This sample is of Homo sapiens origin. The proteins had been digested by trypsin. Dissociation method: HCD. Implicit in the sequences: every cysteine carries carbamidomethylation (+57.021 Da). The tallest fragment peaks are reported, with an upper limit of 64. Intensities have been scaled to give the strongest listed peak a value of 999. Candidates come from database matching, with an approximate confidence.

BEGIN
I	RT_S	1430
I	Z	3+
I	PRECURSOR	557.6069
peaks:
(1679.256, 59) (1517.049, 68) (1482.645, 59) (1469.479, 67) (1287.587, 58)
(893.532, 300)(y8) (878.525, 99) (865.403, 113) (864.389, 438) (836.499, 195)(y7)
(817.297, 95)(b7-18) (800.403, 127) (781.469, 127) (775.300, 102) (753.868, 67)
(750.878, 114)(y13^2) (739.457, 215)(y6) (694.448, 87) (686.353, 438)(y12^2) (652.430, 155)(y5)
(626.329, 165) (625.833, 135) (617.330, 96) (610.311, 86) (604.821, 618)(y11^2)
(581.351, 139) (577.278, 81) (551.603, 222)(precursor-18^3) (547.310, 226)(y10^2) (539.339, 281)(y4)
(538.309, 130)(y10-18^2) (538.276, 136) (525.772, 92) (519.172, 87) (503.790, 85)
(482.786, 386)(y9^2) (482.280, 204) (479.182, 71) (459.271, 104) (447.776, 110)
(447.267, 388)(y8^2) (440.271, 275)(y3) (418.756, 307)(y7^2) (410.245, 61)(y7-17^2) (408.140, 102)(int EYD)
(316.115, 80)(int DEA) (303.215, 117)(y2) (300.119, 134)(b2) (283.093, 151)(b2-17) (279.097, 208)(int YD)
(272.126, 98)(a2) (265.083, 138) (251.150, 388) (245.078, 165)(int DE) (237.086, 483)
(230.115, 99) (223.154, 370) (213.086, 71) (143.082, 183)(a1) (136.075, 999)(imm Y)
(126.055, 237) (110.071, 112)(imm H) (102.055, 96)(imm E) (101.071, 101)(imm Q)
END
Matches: {"(ac)-QEYDEAGPSIVHRK": "99%"}
Chemical formula: C72H111N21O25; Precursor error: -4.3 ppm; Intensity explained: 59%; Cleavages seen: 12 of 13; Observed mass: 1669.799 Da; Residues whose order the peaks leave open: R13-K14